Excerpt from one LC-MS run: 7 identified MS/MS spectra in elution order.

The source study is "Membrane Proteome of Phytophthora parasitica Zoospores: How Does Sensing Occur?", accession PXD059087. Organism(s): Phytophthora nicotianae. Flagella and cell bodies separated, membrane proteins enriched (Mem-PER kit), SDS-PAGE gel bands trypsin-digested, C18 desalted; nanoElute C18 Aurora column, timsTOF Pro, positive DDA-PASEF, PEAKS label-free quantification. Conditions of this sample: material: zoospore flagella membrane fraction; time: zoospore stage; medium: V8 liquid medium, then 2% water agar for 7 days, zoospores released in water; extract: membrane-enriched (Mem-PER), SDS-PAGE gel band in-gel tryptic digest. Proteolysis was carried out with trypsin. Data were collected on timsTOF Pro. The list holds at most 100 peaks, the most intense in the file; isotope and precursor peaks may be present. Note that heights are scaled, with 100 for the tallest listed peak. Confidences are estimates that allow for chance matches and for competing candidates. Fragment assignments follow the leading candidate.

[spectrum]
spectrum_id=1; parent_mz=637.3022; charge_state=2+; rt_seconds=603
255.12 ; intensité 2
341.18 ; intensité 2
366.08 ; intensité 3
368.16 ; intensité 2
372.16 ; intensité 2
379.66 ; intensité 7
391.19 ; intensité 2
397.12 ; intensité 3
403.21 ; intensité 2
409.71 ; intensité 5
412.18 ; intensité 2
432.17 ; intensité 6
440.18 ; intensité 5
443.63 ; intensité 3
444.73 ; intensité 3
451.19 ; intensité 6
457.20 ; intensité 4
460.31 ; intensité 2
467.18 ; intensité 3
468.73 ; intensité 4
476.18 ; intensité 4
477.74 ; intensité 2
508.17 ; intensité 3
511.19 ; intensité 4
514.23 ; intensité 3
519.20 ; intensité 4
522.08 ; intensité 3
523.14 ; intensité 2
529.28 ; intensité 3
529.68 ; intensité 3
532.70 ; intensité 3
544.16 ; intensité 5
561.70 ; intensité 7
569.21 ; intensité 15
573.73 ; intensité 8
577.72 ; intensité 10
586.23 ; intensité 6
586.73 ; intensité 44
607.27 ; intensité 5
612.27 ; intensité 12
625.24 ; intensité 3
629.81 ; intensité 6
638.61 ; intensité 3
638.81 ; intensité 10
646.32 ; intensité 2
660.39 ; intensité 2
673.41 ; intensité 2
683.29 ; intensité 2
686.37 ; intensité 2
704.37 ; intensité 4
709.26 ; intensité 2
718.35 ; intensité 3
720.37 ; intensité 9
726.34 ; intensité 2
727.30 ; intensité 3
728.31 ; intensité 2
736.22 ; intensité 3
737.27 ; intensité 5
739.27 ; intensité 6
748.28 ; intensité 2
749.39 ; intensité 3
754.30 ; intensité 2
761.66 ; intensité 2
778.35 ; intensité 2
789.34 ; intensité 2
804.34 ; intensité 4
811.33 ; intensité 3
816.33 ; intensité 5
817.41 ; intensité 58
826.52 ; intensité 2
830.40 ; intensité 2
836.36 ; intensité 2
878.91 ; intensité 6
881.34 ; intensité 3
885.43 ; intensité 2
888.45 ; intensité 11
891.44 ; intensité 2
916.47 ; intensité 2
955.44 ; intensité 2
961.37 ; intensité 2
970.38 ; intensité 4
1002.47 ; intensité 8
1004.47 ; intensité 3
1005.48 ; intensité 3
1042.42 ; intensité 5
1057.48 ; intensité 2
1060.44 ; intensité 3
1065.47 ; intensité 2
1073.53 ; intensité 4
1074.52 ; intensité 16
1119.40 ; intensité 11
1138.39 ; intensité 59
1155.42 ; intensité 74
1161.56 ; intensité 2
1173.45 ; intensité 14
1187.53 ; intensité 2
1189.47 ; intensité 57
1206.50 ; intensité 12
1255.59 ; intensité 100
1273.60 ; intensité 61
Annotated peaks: y3 = 391.19; y5 = 607.27; y7 = 817.41; y8 = 888.45; y8²⁺ = 444.73; y10 = 1074.52; b5 = 457.20; y10-NH3 = 1057.48; b4-H2O = 368.16; b5-NH3 = 440.18; p = 1273.60
Best match: QAADAPLSESER
Estimated confidence: 0.90
PTMs: none | Precursor mass error: -3.7 ppm | Share of listed intensity explained: 20% | Backbone bonds with an ion: 5 of 11

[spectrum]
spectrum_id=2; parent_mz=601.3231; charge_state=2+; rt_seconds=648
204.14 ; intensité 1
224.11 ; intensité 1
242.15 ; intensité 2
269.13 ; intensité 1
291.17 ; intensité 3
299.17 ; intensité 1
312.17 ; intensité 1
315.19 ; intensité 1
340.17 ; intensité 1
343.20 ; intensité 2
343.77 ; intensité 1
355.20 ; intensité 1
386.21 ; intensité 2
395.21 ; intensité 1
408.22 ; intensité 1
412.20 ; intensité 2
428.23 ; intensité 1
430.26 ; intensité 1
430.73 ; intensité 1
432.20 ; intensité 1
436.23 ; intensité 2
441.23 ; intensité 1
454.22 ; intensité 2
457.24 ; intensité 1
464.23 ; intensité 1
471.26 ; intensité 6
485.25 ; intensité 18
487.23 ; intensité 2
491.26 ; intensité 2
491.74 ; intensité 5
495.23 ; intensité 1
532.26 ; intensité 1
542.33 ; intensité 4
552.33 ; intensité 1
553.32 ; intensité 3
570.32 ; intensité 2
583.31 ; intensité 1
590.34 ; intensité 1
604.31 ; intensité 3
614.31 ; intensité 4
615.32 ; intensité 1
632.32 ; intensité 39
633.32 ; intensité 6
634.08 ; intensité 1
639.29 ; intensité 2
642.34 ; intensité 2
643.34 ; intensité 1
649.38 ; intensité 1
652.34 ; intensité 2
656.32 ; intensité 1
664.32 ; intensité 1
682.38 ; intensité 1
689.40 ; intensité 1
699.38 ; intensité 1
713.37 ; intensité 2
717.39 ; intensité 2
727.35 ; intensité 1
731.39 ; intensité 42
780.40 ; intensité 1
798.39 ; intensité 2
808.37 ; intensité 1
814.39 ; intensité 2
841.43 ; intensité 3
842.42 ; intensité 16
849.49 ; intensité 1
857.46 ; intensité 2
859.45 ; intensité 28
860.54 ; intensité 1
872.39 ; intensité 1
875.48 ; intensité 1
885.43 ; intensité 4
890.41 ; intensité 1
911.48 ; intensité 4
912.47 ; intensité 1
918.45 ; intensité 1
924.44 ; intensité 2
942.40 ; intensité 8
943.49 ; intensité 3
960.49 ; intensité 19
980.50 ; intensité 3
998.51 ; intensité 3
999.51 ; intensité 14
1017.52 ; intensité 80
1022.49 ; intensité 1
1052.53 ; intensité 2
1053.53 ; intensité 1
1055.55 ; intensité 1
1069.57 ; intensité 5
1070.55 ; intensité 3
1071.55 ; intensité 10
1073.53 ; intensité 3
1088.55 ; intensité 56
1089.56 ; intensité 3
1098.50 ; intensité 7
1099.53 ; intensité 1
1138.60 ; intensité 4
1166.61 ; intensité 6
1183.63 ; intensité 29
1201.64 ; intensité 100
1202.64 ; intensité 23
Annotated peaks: y2 = 204.14; y3 = 291.17; y4 = 428.23; y5 = 485.25; y6 = 632.32; y7 = 731.39; y8 = 859.45; y9 = 960.49; y10 = 1017.52; y11 = 1088.55; b3 = 242.15; b4 = 343.20; b5 = 471.26; b6 = 570.32; b7 = 717.39; b9 = 911.48; b10 = 998.51; b11 = 1055.55; y6-H2O = 614.31; y7-H2O = 713.37; y8-H2O = 841.43; y8-NH3 = 842.42; y10-H2O = 999.51; y11-H2O = 1070.55; b5-NH3 = 454.22; b7-H2O = 699.38; b10-H2O = 980.50; a7 = 689.40; p = 1201.64; internal GTQV = 386.21; y6+i = 633.32; y11+i = 1089.56; p+i = 1202.64
Best match: LAGTQVFGHSGK
Estimated confidence: 0.99
PTMs: none | Precursor mass error: +5.4 ppm | Share of listed intensity explained: 75% | Backbone bonds with an ion: 11 of 11

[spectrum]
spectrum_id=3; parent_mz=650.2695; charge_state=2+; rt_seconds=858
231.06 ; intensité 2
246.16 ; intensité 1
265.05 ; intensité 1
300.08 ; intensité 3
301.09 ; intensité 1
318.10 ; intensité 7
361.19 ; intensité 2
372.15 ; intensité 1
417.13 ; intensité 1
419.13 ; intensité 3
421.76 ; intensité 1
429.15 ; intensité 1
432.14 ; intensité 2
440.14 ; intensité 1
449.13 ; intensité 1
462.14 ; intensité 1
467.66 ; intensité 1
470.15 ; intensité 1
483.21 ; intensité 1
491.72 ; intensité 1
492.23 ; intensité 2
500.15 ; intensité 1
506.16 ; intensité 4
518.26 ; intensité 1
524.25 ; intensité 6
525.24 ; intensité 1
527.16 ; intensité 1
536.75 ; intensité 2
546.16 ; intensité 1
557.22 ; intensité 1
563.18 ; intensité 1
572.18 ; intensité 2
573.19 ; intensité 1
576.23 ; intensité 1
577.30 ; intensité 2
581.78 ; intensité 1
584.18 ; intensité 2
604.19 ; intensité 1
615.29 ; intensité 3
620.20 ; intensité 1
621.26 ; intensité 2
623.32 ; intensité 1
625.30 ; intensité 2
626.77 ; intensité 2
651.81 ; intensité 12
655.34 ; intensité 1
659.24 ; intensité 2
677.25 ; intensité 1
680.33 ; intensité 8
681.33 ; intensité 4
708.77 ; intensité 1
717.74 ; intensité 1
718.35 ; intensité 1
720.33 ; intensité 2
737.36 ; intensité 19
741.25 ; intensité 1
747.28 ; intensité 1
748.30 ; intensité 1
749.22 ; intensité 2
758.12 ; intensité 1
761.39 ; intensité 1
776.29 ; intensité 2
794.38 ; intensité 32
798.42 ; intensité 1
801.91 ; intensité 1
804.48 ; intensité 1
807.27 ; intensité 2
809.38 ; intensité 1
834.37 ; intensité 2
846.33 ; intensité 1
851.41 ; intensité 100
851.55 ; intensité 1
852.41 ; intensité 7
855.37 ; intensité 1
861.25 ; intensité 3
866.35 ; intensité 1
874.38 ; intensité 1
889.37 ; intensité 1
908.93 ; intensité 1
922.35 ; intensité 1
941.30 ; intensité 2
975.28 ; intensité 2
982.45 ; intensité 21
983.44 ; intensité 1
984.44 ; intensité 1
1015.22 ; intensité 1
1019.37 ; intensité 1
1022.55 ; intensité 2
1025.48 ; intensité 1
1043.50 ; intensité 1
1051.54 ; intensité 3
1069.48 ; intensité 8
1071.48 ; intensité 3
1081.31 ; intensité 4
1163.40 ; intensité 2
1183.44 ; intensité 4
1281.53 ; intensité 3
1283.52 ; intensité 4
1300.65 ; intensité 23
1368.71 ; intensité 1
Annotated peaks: y2 = 246.16; y3 = 361.19; y4 = 524.25; y5 = 623.32; y7 = 737.36; y8 = 794.38; y9 = 851.41; y10 = 982.45; y10²⁺ = 491.72; y11 = 1069.48; b2 = 231.06; b3 = 318.10; b4 = 449.13; b5 = 506.16; b6 = 563.18; b7 = 620.20; b9 = 776.29; y7-NH3 = 720.33; y9-NH3 = 834.37; y10-NH3²⁺ = 483.21; b3-H2O = 300.08; a9 = 748.30; y9+i = 852.41
Best match: DDSMGGGGVYDAR
Estimated confidence: 0.99
PTMs: none | Precursor mass error: +3.6 ppm | Share of listed intensity explained: 59% | Backbone bonds with an ion: 10 of 12 | Organism: Phytophthora nicotianae

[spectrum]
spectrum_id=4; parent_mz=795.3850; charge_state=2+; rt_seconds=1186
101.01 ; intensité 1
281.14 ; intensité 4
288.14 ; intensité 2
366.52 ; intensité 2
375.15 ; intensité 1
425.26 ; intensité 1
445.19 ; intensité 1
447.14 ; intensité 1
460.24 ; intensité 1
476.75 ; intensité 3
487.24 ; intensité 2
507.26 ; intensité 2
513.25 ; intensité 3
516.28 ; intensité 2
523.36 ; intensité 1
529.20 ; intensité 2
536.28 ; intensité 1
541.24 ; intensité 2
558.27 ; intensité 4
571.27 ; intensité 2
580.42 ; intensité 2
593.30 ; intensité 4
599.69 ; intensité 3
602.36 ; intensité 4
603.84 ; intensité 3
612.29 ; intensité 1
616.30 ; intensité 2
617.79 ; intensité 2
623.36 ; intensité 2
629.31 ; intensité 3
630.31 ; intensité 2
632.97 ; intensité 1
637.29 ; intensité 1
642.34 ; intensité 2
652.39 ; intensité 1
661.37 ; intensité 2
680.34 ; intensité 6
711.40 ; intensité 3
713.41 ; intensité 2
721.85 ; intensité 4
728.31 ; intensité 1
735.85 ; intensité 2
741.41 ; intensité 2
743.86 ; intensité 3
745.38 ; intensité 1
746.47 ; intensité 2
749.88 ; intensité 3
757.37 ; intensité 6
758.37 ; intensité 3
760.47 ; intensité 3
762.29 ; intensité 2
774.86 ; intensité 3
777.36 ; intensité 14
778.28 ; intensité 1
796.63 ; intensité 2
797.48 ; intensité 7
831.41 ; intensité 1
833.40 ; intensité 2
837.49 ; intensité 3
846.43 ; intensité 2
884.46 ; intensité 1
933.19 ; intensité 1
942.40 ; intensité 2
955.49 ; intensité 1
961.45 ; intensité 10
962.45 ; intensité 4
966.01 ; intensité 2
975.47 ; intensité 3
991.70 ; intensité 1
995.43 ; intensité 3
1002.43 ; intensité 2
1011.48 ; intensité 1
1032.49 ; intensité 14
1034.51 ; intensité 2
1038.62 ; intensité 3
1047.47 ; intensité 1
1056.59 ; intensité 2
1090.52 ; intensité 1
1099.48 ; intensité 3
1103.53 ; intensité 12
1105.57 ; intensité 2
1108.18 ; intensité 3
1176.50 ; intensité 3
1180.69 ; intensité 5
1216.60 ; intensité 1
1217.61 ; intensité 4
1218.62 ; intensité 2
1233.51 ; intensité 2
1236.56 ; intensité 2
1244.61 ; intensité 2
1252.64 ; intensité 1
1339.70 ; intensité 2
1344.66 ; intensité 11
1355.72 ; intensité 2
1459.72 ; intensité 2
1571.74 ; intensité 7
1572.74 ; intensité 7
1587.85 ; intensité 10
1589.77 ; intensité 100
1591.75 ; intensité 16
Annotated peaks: y7 = 745.38; y8 = 846.43; y9 = 961.45; y10 = 1032.49; y11 = 1103.53; y12 = 1216.60; y13 = 1344.66; b4 = 487.24; b5 = 558.27; b6 = 629.31; b12 = 1233.51; b5-NH3 = 541.24; b6-NH3 = 612.29; b9-H2O = 942.40; b6+i = 630.31; y9+i = 962.45
Best match: MNQLAADTDDSAPLK
Estimated confidence: 0.99
PTMs: none | Precursor mass error: +9.5 ppm | Share of listed intensity explained: 18% | Backbone bonds with an ion: 8 of 14

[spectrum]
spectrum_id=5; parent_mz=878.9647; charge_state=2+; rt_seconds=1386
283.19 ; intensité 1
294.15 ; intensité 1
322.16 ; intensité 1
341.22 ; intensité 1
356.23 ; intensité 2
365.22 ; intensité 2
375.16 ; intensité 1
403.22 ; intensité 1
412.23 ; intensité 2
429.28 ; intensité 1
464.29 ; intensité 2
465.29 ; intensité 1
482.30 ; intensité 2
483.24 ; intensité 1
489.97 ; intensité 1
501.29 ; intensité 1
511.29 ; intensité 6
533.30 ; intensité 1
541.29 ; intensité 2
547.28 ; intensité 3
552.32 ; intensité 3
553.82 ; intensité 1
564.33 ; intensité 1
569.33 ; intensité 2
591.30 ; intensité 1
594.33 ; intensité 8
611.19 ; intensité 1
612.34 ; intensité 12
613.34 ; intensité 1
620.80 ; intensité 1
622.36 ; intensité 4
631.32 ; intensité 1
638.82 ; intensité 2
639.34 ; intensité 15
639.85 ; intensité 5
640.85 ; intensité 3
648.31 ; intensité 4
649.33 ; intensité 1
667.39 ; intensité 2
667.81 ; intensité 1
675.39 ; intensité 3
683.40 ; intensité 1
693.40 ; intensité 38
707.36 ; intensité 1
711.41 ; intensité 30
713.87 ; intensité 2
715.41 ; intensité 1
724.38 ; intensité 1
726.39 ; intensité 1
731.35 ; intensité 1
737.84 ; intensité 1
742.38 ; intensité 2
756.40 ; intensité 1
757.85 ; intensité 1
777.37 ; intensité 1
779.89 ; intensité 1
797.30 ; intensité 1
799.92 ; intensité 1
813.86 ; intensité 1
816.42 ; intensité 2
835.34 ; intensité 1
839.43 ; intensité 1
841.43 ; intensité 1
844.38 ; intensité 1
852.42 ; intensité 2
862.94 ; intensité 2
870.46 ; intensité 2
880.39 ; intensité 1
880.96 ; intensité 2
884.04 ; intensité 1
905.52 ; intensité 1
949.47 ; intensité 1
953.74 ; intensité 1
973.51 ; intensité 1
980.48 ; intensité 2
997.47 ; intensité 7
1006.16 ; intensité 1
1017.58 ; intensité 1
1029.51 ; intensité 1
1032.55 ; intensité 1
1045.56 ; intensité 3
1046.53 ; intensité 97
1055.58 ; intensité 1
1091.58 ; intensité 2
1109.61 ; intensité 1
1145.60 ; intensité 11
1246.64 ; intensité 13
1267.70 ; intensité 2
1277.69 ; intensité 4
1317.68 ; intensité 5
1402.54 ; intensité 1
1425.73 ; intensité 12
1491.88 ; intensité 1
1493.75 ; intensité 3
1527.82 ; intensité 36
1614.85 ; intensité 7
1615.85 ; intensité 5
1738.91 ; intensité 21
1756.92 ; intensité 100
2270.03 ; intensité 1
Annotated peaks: y6 = 648.31; y9 = 949.47; y10 = 1046.53; y11 = 1145.60; y12 = 1246.64; y13 = 1317.68; y15 = 1527.82; y16 = 1614.85; b6 = 511.29; b7 = 612.34; b8 = 711.41; b12 = 1109.61; b14 = 1267.70; y10-NH3 = 1029.51; b7-H2O = 594.33; b8-H2O = 693.40; p-NH3²⁺ = 870.46; p = 1756.92; internal PIATV = 482.30; b7+i = 613.34; y16+i = 1615.85
Best match: AASPIATVPTTVTGSNNR
Estimated confidence: 0.99
PTMs: none | Precursor mass error: +1.9 ppm | Share of listed intensity explained: 69% | Backbone bonds with an ion: 9 of 17

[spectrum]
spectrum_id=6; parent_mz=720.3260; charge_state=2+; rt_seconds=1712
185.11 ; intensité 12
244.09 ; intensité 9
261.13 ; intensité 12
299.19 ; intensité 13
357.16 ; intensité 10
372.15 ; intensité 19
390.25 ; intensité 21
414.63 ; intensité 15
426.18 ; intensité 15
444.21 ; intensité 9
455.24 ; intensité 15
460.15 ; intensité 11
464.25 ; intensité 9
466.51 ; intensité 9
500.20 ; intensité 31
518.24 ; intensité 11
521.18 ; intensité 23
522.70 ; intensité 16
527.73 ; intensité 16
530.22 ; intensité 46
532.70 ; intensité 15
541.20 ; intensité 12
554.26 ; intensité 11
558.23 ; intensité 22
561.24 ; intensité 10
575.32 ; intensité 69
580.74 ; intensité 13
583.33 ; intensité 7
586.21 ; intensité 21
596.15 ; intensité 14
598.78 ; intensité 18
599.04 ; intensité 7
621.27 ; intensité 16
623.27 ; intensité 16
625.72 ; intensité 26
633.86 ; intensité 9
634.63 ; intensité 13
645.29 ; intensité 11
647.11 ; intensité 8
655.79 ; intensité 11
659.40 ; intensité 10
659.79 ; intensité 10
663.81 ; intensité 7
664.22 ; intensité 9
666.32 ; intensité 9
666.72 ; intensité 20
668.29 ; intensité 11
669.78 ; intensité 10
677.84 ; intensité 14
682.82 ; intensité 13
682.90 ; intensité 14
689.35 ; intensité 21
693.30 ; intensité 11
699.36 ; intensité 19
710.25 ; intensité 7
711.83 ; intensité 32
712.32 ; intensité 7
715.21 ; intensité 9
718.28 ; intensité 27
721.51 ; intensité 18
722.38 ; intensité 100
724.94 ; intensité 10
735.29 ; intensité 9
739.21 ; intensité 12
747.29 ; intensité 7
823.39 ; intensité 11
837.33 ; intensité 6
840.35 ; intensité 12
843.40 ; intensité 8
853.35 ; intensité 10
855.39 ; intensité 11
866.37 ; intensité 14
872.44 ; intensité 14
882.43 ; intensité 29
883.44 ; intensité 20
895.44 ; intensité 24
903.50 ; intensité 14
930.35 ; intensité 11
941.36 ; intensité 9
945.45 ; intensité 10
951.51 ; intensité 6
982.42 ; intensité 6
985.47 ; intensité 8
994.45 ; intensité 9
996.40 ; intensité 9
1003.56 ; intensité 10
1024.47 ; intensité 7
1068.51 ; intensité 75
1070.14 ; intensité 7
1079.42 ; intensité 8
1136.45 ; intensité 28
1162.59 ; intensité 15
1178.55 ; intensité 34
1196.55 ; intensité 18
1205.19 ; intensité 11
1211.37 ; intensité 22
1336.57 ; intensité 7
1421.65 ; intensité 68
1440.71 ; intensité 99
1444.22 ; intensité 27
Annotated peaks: y5 = 575.32; y6 = 722.38; y8 = 1068.51; y9 = 1196.55; y9²⁺ = 598.78; b2 = 244.09; b3 = 372.15; b4 = 558.23; y9-H2O = 1178.55; b4-NH3 = 541.20
Best match: NEQWC[Carbamidomethyl]FGETLR
Estimated confidence: 0.98
PTMs: carbamidomethylation on C5 | Precursor mass error: +5.2 ppm | Share of listed intensity explained: 21% | Backbone bonds with an ion: 5 of 10

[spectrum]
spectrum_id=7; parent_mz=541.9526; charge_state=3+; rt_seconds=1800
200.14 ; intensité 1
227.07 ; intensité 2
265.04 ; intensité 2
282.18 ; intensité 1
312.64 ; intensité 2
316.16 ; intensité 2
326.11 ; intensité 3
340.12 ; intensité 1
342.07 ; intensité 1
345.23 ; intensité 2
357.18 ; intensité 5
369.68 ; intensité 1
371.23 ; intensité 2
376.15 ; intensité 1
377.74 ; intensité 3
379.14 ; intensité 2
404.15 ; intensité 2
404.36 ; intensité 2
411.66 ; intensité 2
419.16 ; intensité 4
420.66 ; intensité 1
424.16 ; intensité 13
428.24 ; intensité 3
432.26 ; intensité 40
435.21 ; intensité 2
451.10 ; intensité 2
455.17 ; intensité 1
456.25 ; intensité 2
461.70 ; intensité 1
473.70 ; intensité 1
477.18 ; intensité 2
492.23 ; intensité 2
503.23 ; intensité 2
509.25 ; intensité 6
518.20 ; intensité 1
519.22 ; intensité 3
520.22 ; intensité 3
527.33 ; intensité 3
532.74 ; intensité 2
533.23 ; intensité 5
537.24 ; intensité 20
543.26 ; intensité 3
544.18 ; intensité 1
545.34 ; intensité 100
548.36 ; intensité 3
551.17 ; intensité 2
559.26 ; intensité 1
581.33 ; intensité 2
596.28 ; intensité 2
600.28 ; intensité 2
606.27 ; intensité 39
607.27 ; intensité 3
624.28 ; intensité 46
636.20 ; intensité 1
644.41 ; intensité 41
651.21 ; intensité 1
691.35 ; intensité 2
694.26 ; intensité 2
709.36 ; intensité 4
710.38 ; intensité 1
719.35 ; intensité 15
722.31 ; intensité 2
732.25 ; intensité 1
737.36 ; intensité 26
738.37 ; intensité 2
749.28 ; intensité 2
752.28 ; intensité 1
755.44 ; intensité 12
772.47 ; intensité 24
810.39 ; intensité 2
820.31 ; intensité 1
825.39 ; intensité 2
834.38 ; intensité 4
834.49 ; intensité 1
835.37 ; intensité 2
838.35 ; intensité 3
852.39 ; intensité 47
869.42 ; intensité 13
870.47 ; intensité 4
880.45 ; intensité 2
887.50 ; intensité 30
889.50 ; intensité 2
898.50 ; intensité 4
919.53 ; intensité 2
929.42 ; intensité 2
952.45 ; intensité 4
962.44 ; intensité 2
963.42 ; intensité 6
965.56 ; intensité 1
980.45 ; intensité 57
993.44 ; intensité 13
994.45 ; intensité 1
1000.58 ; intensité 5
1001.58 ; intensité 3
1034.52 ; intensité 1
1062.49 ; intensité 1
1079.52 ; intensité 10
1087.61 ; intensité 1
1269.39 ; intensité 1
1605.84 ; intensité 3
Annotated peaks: y4 = 432.26; y5 = 545.34; y6 = 644.41; y7 = 772.47; y8 = 887.50; y9 = 1000.58; y10 = 1087.61; b4 = 424.16; b5 = 537.24; b6 = 624.28; b6²⁺ = 312.64; b7 = 737.36; b8 = 852.39; b9 = 980.45; b10 = 1079.52; y5-H2O = 527.33; y7-NH3 = 755.44; y8-NH3 = 870.47; b6-H2O = 606.27; b7-H2O = 719.35; b8-H2O = 834.38; b9-H2O = 962.44; b9-NH3 = 963.42; b10-NH3 = 1062.49; a5 = 509.25; a6 = 596.28; a9 = 952.45; internal LDQ = 357.18; internal ISVA = 371.23; internal LDQV = 456.25; b6-H2O+i = 607.27; b8-H2O+i = 835.37; y9+i = 1001.58
Best match: HDGNLSLDQVISVAR
Estimated confidence: 0.99
PTMs: none | Precursor mass error: -1.0 ppm | Share of listed intensity explained: 79% | Backbone bonds with an ion: 8 of 14 | Organism: Phytophthora nicotianae